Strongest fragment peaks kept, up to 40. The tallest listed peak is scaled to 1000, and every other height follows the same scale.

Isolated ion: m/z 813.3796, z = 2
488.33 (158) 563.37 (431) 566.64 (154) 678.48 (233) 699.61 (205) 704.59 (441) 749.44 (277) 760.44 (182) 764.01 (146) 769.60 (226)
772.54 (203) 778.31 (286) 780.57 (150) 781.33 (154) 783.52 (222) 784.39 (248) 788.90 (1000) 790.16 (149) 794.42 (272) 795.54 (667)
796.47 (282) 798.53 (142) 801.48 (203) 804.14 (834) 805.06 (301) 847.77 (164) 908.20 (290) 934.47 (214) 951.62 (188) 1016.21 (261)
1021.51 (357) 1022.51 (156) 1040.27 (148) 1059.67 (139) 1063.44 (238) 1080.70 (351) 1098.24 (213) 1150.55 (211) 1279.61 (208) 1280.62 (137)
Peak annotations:
* 563.37 = y4
* 678.48 = y5
* 749.44 = y6
* 934.47 = y8
* 1021.51 = y9
* 1150.55 = y10
* 1279.61 = y11
* 704.59 = y12++
* 1063.44 = b10
* 778.31 = a7
* 804.14 = precursor-H2O++
* 1022.51 = y9 isotope
* 1280.62 = y11 isotope
Plausible peptides:
1. MSKEESNAADFIQR, 0.99
Modifications: none | Monoisotopic mass: 1624.7515 Da | Observed mass: 1624.745 Da

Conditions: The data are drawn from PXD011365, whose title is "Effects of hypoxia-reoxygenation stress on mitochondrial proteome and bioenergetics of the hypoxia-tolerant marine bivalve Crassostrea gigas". organism=Magallana gigas. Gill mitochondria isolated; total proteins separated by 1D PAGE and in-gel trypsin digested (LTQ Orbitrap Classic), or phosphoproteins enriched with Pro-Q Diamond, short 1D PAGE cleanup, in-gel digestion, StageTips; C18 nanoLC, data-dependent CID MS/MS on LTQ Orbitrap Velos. Sample conditions: material: gill mitochondria; extract: phosphoprotein-enriched mitochondrial proteins. Proteins were cut into peptides with trypsin. Fragment tolerance: 0.5 m/z.